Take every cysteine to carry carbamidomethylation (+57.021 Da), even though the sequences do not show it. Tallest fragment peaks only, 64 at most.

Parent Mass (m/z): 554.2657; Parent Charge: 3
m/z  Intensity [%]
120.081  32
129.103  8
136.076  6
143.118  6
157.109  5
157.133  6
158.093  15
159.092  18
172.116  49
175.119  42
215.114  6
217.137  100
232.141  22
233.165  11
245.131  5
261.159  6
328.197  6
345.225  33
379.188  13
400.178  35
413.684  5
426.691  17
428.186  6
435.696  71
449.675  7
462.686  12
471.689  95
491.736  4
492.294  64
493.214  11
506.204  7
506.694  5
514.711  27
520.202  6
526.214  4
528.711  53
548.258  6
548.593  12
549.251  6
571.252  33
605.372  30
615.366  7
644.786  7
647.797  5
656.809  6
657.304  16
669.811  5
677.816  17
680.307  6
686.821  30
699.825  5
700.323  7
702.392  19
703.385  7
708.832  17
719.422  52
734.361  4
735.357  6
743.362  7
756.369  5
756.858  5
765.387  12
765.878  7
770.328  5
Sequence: MLSTWAVDNLFIGR + a calcium ion in place of two protons (+37.947 Da) (site open)
Probability correct: 90%
Neutral mass: 1659.775 Da
Peak identities: 120.08 = immonium F, 157.11 = y_1-H2O, 158.09 = y_1-NH3, 159.09 = immonium W, 175.12 = y_1, 215.11 = y_2-NH3, 217.14 = a_2, 232.14 = y_2, 233.17 = internal LF-CO, 245.13 = b_2, 261.16 = internal LF, 328.20 = y_3-NH3, 345.23 = y_3, 428.19 = y_7-NH3²⁺, 492.29 = y_4, 548.26 = parent-H2O³⁺, 548.59 = parent-NH3³⁺, 605.37 = y_5, 656.81 = y_11-NH3²⁺, 699.83 = y_12-H2O²⁺, 700.32 = y_12-NH3²⁺, 702.39 = y_6-NH3, 708.83 = y_12²⁺, 719.42 = y_6, 756.37 = y_13-H2O²⁺, 756.86 = y_13-NH3²⁺

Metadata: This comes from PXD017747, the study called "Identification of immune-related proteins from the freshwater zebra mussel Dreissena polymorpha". Sample source (organism): Dreissena polymorpha. Proteolytic enzyme: trypsin. Mass spectrometer used: Q Exactive HF.